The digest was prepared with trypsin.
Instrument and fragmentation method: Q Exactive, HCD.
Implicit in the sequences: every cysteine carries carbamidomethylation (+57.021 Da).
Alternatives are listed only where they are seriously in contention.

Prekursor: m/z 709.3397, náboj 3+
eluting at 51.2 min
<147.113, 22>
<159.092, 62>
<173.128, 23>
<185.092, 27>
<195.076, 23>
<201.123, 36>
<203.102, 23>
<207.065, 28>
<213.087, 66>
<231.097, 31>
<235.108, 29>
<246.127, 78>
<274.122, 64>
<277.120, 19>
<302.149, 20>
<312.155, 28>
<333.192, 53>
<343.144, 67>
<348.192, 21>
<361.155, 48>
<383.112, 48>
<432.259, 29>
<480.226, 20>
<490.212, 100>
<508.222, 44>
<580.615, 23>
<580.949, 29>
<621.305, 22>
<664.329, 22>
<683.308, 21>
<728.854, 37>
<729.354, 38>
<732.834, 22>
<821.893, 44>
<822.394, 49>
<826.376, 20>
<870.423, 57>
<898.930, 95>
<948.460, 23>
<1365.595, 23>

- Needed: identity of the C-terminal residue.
  Residue: lysine (K).

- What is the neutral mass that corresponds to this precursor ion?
  By the relation M = (m/z − 1.00728) × 3, M is 2124.997 Da.

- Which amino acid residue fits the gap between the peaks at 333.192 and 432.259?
  The residue matching the gap of 99.067 is valine (V), residue mass 99.068.

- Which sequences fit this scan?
  1) ETVGPWEERPGHFGDVWK, 0.99

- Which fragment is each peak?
  147.113 = y1 | 333.192 = y2 | 432.259 = y3 | 664.329 = y11^2 | 728.854 = y12^2 | 821.893 = y13^2 | 870.423 = y14^2 | 898.930 = y15^2 | 948.460 = y16^2 | 231.097 = b2 | 213.087 = b2-H2O | 312.155 = b3-H2O | 203.102 = a2 | 159.092 = imm(W) | 729.354 = y12^2 13C | 822.394 = y13^2 13C

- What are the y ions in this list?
  y1, y2, y3, y11, y12, y13, y14, y15 and y16.

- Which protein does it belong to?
  Alpha-L-arabinofuranosidase 1 (ASD1, Q9SG80, Arabidopsis thaliana), residues 284 to 301; the same sequence is also encoded elsewhere (other genes: 2).

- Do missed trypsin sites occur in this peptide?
  Missed sites: 0.

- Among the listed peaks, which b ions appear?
  b2.